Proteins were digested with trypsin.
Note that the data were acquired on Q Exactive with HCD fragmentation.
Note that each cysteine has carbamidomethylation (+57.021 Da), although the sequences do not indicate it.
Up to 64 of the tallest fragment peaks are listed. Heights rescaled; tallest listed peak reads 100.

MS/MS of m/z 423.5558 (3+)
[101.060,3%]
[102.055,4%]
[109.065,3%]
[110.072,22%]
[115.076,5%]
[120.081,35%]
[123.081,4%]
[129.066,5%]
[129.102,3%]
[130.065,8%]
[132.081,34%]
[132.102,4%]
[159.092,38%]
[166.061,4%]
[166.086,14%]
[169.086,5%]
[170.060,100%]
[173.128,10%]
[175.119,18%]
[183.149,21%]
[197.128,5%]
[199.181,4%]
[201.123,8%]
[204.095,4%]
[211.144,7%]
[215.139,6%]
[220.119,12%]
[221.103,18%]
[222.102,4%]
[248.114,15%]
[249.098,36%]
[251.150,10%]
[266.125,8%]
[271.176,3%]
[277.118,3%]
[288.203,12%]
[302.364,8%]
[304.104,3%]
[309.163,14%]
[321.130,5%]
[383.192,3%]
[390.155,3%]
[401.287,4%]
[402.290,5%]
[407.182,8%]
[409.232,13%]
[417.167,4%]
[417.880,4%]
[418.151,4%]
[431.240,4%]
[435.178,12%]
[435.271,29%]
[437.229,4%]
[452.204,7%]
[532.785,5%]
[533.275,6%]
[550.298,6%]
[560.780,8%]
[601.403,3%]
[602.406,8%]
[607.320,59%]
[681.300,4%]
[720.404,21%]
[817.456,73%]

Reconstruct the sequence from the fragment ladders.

The 3+ precursor at m/z 423.5558 corresponds to a neutral mass of 1267.646 Da.

y ions: C-terminus first, starting mass water plus a proton (19.018):
y1 175.119: +156.101 = R
y2 288.203: +113.084 = L/I
y3 435.271: +147.068 = F
y4 550.298: +115.027 = D
y5 607.320: +57.022 = G
y6 720.404: +113.084 = L/I
y7 817.456: +97.052 = P
The last y ion falls 451.20 short of MH+, which corresponds to unidentified residues

Together the steps give (451.20 Da)PLGDFLR, with each open stretch written as its mass. L = Leu or Ile.

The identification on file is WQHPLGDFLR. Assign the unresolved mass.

WQH weighs 451.197, for the gap of 451.20.
Calculated mass 1267.646 Da; observed 1267.646 Da.

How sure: secure, 99%
Ion assignments: 110.07 imm H, 120.08 imm F, 159.09 imm W, 175.12 y(1), 183.15 internal-PL-CO, 211.14 internal-PL, 266.13 b(4)-H2O^2+, 271.18 y(2)-NH3, 288.20 y(2), 383.19 internal-PLGD, 409.23 y(7)^2+, 417.88 parent-NH3^3+, 435.18 b(3)-NH3, 435.27 y(3), 452.20 b(3), 532.79 y(9)-H2O^2+, 533.28 y(4)-NH3, 550.30 y(4), 607.32 y(5), 720.40 y(6), 817.46 y(7)